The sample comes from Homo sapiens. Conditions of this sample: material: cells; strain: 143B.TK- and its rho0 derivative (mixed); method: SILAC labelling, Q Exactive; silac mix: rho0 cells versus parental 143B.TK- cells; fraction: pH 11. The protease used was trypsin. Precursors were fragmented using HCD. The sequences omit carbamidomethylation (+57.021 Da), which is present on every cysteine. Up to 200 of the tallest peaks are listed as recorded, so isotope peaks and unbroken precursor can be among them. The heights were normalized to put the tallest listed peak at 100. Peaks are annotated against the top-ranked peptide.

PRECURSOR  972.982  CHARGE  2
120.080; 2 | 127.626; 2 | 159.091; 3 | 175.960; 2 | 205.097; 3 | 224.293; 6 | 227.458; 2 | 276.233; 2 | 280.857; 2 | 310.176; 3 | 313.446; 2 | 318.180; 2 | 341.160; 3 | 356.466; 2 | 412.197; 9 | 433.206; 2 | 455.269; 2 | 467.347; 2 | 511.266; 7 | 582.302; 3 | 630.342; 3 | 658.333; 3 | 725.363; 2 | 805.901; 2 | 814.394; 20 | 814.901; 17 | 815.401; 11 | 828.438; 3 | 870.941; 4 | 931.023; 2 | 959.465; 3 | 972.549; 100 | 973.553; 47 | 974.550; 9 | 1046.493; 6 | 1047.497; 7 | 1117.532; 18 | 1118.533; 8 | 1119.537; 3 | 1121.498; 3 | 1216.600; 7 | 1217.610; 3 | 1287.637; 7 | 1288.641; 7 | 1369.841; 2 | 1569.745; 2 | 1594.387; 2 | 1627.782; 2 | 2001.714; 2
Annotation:
310.176  y2 +YK
725.363  y6
959.465  y8 +SF
1046.493  y9 +S
1117.532  y10 +A
1216.600  y11 +V
1287.637  y12 +A
1627.782  y15 +PGW
814.394  y15++
870.941  y16++ +L
205.097  b2 +FG
318.180  b3 +L
658.333  b6 +PGW
828.438  b8 +AV
630.342  a6
341.160  int. PGW
412.197  int. PGWA
511.266  int. PGWAV
582.302  int. PGWAVA
120.080  F immonium
159.091  W immonium
814.901  y15++ 13C
815.401  y15++ 13C2
1047.497  y9 13C
1118.533  y10 13C
1119.537  y10 13C2
1217.610  y11 13C
1288.641  y12 13C
Possible peptides:
- FGLPGWAVASSFGNMIYK | 0.99
Chemical formula: C93H133N21O23S
Calculated monoisotopic mass: 1943.9604 Da
Share of listed intensity explained: 46%
Neutral mass: 1943.949 Da
Order not fixed by the main ion series: F1-G2, P4-W6, S11-F12, G13-I16, Y17-K18